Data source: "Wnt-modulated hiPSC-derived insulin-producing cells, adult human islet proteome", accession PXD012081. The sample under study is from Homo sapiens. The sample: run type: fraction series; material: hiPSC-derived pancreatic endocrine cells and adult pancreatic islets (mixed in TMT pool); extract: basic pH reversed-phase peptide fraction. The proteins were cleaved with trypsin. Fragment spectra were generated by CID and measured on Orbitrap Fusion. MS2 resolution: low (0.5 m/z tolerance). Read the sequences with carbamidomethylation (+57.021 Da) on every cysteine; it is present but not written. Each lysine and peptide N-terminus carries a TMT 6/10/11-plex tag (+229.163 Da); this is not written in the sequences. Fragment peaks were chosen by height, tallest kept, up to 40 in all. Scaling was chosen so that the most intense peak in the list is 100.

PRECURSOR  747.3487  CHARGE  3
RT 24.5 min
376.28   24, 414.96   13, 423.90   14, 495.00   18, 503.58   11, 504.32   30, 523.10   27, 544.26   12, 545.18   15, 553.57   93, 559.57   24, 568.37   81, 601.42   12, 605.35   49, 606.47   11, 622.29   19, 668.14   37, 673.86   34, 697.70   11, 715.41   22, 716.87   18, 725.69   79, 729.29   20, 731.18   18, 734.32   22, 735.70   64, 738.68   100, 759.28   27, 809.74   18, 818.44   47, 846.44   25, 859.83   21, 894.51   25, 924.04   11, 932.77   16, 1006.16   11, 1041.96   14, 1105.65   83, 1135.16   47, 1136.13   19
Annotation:
y1	376.28
y2	504.32
y3	605.35
y4	734.32
y5	894.51
y7	1105.65
y7++	553.57
y9++	697.70
b3	622.29
b4	759.28
b5	846.44
b5++	423.90
b7++	568.37
b9++	673.86
b11++	818.44
y7-H2O++	544.26
b12-H2O++	859.83
b13++ or y13++	932.77
y3 isotope	606.47
Proposed sequence: FMNHSCEPNCETQK [confident]
Modified residues: only the fixed ones | Precursor mass error: +0.7 ppm | Intensity explained: 52% | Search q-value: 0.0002 | Source protein: Histone-lysine N-methyltransferase SETD2 (SETD2, Q9BYW2) | Residues: 1626-1639 | Observed mass: 2239.024 Da